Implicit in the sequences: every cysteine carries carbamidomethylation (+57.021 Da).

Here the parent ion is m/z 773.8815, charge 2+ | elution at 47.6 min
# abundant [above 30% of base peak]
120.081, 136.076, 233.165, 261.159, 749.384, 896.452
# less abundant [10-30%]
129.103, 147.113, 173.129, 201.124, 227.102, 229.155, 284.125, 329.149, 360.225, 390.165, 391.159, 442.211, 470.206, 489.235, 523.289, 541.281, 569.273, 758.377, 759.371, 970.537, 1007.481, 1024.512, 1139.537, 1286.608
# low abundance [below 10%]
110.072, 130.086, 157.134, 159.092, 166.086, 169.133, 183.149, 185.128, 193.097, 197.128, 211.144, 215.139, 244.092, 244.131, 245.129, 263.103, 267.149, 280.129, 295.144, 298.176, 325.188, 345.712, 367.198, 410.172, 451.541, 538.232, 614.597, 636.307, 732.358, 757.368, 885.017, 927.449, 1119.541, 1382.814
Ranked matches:
#1 LFFDQFPEYVNK | confident, 99%
Modified residues: none
Monoisotopic mass: 1545.7504 Da
Explained intensity: 68%
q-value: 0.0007
Protein match: Carboxypeptidase Y (PRC1, P00729)
Peak labels: 120.081 (F immonium), 129.103 (y1-H2O), 130.086 (y1-NH3), 136.076 (Y immonium), 147.113 (y1), 227.102 (internal-PE), 233.165 (a2), 244.092 (internal-DQ), 244.131 (y2-NH3), 245.129 (internal-FP), 261.159 (b2), 263.103 (internal-FD), 267.149 (internal-FF-CO), 295.144 (internal-FF), 360.225 (y3), 390.165 (internal-PEY), 391.159 (internal-FDQ), 410.172 (internal-FFD), 489.235 (internal-PEYV), 523.289 (y4), 538.232 (internal-FFDQ), 732.358 (y6-NH3), 749.384 (y6), 896.452 (y7), 1007.481 (y8-NH3), 1024.512 (y8), 1139.537 (y9), 1286.608 (b10)

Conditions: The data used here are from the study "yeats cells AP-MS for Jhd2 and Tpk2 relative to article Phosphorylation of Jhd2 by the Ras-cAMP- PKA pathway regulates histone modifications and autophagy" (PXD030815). The sample was taken from Saccharomyces cerevisiae. The sample: material: affinity-purified protein complexes from cell lysate; medium: YPD rich medium; time: grown to OD600 1.0; extract: anti-FLAG or IgG bead affinity purification, on-bead trypsin digest. Digested with trypsin. Tandem mass spectra were obtained on Q Exactive HF by means of HCD fragmentation.